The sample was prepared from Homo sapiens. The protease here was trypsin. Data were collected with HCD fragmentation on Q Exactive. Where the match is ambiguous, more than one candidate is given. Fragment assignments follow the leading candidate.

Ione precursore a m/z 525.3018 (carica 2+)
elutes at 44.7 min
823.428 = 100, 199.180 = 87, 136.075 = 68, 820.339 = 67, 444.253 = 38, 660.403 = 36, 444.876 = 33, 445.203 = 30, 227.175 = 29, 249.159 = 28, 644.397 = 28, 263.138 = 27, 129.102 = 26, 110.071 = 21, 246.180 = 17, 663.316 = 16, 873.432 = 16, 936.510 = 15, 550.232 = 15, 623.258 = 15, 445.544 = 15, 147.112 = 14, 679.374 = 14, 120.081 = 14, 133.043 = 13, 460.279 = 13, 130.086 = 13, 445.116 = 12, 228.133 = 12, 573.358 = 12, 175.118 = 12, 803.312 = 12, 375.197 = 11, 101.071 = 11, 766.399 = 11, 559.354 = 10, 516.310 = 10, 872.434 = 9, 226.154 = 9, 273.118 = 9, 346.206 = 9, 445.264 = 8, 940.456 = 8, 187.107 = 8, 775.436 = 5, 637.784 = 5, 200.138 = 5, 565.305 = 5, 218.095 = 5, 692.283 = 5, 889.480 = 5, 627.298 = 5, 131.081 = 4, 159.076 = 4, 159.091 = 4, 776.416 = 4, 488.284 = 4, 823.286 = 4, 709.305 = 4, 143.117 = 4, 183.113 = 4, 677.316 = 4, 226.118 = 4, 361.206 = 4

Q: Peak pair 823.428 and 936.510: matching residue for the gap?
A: Subtraction gives 113.082, which matches the residue mass of leucine or isoleucine (L/I) (113.084).

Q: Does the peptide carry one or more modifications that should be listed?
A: No modification to report.

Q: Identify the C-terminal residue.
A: That is lysine (K).

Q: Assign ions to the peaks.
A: 147.112 y1 | 346.206 y3 | 516.310 y5 | 679.374 y6 | 766.399 y7 | 823.428 y8 | 936.510 y9 | 227.175 b2 | 129.102 y1-H2O | 130.086 y1-NH3 | 200.138 y2-H2O | 375.197 y7-NH3^2 | 199.180 a2 | 101.071 imm Q | 136.075 imm Y

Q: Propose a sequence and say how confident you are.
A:
1. LLGSYAVQAK 0.99

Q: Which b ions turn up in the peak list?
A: b2.

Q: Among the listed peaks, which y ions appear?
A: y1, y3, y5, y6, y7, y8 and y9.